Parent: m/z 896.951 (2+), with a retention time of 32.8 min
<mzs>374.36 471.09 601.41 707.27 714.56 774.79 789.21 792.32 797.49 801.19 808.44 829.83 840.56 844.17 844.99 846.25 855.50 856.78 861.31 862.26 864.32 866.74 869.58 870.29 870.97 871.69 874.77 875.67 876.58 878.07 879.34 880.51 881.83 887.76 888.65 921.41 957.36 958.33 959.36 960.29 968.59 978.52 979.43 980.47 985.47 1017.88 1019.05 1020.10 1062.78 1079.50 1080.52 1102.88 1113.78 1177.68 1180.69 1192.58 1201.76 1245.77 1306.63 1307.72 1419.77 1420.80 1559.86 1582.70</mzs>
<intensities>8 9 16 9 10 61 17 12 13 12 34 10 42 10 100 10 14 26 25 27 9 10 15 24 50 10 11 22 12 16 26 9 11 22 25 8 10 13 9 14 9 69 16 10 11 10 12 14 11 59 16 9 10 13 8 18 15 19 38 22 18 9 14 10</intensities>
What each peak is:
m/z 707.27: y6
m/z 808.44: y7 +T
m/z 921.41: y8 +I
m/z 978.52: y9 +G
m/z 1079.50: y10 +T
m/z 1192.58: y11 +L
m/z 1306.63: y12 +N
m/z 1419.77: y13 +L
m/z 1582.70: y14 +Y
m/z 840.56: y15++ +P
m/z 374.36: b3 +IPY
m/z 601.41: b5 +LN
m/z 714.56: b6 +L
m/z 1201.76: b11
m/z 1559.86: b14 +END
m/z 797.49: b7-H2O
m/z 855.50: b8-NH3
m/z 968.59: b9-NH3
m/z 979.43: y9 13C
m/z 1080.52: y10 13C
m/z 1307.72: y12 13C
m/z 1420.80: y13 13C
Putative IDs: {"IPYLNLTGITDENDSK": 0.99}
PTMs: none
Formula: C78H125N19O29
Theoretical neutral mass: 1791.8891 Da
Intensity explained: 38%
Backbone bonds with an ion: 12 of 15
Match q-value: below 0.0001
Order not shown by the fragments: E12-D14, S15-K16

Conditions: The biological material was derived from Eubacterium limosum. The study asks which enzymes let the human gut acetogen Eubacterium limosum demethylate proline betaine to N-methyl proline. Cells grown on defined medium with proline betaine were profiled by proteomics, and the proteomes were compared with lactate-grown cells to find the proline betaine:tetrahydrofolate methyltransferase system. Experimental condition: strain: ATCC 8486; material: cells; medium: defined medium with 50 mM proline betaine; treatment: growth substrate proline betaine. Digested with trypsin. MS used: Orbitrap Fusion. Fragments were measured at unit resolution, so match them within 0.5 m/z.